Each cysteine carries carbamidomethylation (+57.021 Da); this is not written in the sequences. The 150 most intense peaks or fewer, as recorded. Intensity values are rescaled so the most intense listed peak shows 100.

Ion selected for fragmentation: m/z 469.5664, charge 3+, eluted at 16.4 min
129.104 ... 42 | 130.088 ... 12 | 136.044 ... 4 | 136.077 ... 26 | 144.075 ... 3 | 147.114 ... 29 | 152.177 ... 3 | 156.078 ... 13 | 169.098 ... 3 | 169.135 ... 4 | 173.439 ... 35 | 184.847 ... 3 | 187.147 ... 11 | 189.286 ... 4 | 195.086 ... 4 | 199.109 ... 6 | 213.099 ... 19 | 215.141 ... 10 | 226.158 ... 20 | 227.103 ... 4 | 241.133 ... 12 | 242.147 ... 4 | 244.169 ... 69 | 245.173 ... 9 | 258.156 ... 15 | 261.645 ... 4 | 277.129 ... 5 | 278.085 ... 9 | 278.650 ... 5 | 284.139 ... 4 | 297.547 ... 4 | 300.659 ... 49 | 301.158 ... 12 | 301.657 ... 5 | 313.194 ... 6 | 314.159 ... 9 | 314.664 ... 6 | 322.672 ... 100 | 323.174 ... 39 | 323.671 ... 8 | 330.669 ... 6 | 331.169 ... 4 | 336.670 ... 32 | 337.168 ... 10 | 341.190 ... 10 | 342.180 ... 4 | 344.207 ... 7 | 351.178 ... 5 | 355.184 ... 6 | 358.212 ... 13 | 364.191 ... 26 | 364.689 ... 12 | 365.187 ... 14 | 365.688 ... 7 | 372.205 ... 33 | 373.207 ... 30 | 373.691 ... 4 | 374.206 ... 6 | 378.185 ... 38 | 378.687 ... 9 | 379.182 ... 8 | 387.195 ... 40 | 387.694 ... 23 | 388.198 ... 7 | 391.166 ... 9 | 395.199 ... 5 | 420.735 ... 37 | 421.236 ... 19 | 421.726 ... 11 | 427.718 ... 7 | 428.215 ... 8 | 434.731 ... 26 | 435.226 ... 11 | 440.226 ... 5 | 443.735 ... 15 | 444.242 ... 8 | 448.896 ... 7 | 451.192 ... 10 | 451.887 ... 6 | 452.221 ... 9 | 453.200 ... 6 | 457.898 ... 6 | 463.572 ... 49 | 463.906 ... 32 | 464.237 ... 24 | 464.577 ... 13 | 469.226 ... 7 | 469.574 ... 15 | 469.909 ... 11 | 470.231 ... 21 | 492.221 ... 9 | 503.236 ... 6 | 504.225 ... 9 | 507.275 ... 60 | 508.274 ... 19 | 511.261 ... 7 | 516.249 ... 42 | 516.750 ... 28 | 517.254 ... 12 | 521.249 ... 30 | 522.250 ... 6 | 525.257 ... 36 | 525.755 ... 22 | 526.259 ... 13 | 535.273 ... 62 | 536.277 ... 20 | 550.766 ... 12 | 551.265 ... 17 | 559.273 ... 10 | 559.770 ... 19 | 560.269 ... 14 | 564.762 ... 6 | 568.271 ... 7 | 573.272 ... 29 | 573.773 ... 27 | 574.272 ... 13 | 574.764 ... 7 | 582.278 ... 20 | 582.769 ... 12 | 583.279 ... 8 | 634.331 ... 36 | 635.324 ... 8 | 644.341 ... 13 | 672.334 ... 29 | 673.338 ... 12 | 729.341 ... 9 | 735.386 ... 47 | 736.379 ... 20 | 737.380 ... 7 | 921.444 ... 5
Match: TRNYHTLM[Dioxidation]NPK (90%)
Modified residues: dioxidation on M8 | Formula: C59H95N19O19S | Monoisotopic mass: 1405.6772 Da | Precursor mass error: +0.1 ppm | Explained intensity: 59% | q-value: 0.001 | Source protein: Major outer membrane protein (HMPREF0397_1003, D5RCR8) | Measured neutral mass: 1405.677 Da | Residues whose order the peaks leave open: T1-R2
Fragment annotation: 129.104 (y1-H2O); 130.088 (y1-NH3); 136.077 (imm(Y)); 147.114 (y1); 187.147 (int TL-CO); 215.141 (int TL); 226.158 (y2-H2O); 241.133 (b2-NH3); 244.169 (y2); 245.173 (y2 iso1); 258.156 (b2); 278.085 (int M[Dioxidation]N); 336.670 (b5^2+); 341.190 (y3-NH3); 344.207 (a3); 355.184 (b3-NH3); 358.212 (y3); 372.205 (b3); 378.185 (b6-H2O^2+); 378.687 (b6-H2O^2+ iso1); 387.195 (b6^2+); 387.694 (b6^2+ iso1); 388.198 (b6^2+ iso2); 427.718 (y7-H2O^2+); 428.215 (y7-NH3^2+); 434.731 (b7-H2O^2+); 435.226 (b7-NH3^2+); 443.735 (b7^2+); 463.572 (precursor-H2O^3+); 463.906 (precursor-H2O^3+ iso1); 464.237 (precursor-H2O^3+ iso2); 469.574 (precursor^3+); 469.909 (precursor^3+ iso1); 492.221 (int TLM[Dioxidation]N); 503.236 (y4-H2O); 504.225 (y4-NH3); 507.275 (a4); 516.249 (b8-H2O^2+); 516.750 (b8-H2O^2+ iso1); 517.254 (b8-H2O^2+ iso2); 521.249 (y4); 522.250 (y4 iso1); 525.257 (b8^2+); 525.755 (b8^2+ iso1); 526.259 (b8^2+ iso2); 535.273 (b4); 536.277 (b4 iso1); 573.272 (b9-H2O^2+); 573.773 (b9-H2O^2+ iso1); 574.272 (b9-H2O^2+ iso2); 582.278 (b9^2+); 634.331 (y5); 644.341 (a5); 672.334 (b5); 673.338 (b5 iso1); 735.386 (y6)

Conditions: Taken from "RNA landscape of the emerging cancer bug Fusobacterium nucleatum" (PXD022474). Derived from Fusobacterium nucleatum subsp. nucleatum ATCC 23726. Conditions of this sample: strain: ATCC 23726. Proteolysis was carried out with trypsin. Data were collected with HCD fragmentation on Orbitrap Fusion.